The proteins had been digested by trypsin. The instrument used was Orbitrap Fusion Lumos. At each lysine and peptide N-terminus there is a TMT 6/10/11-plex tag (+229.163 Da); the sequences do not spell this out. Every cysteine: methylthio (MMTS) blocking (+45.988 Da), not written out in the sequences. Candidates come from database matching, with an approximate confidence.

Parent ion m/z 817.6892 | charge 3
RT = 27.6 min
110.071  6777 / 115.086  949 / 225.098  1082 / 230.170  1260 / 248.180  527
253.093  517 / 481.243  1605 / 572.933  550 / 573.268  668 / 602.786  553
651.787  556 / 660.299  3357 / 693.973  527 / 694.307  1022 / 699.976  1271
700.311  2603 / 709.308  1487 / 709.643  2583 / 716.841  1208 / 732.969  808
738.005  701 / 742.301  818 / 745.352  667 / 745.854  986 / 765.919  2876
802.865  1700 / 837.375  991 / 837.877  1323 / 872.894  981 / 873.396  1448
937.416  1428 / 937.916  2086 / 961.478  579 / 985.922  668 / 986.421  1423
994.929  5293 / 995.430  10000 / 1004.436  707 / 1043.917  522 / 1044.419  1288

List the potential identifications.
GHREHDNEDLGDS(+79.97)AENHLP
How sure: high

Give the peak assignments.
110.071 imm(H); 230.170 cleaved tag; 481.243 b6²⁺; 602.786 b8²⁺; 651.787 b9-NH3²⁺; 660.299 b9²⁺; 716.841 b10²⁺; 745.352 b11²⁺; 745.854 b11²⁺ 13C; 802.865 b12²⁺; 837.375 b13-H3PO4²⁺; 837.877 b13-H3PO4²⁺ 13C; 872.894 b14-H3PO4²⁺; 873.396 b14-H3PO4²⁺ 13C; 937.416 b15-H3PO4²⁺; 937.916 b15-H3PO4²⁺ 13C; 961.478 b6

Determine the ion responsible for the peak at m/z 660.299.
m/z 660.299: b9²⁺, the first 9 residues (GHREHDNED), charge 2+.